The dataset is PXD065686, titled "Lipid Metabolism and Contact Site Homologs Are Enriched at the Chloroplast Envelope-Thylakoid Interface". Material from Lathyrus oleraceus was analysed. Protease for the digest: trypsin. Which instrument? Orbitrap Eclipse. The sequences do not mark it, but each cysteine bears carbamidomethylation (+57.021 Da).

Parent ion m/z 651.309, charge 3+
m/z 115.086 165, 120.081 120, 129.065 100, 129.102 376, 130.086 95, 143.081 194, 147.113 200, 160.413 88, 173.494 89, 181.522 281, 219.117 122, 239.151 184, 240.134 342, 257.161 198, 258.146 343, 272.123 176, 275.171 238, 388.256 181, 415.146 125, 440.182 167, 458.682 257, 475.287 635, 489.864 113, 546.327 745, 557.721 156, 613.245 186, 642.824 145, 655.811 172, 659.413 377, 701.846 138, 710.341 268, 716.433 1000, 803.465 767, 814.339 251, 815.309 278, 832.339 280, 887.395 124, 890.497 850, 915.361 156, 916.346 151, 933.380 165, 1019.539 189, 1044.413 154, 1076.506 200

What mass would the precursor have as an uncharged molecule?
The expression (m/z − 1.00728) × 3 evaluates to 1950.905 Da.

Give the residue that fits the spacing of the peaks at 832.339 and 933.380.
Spacing 101.041 -> threonine (T), residue mass 101.048.

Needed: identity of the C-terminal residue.
Lysine, i.e. K.

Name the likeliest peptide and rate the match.
- QKEEDSDTESSGLASIQK: 99%

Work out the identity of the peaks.
120.081 (b2-H2O^2); 129.102 (y1-H2O); 130.086 (y1-NH3); 147.113 (y1); 239.151 (b2-H2O); 240.134 (b2-NH3); 257.161 (b2); 258.146 (y2-NH3); 275.171 (y2); 388.256 (y3); 458.682 (b8-NH3^2); 475.287 (y4); 546.327 (y5); 613.245 (b5-NH3); 659.413 (y6); 710.341 (y14-H2O^2); 716.433 (y7); 803.465 (y8); 815.309 (b7-NH3); 832.339 (b7); 890.497 (y9); 915.361 (b8-H2O); 916.346 (b8-NH3); 933.380 (b8); 1019.539 (y10); 1044.413 (b9-H2O)

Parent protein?
Calnexin homolog (KIW84_071049, A0A9D4ZT44, Pisum sativum), residues 418 to 435.

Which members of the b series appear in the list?
b2, b7 and b8.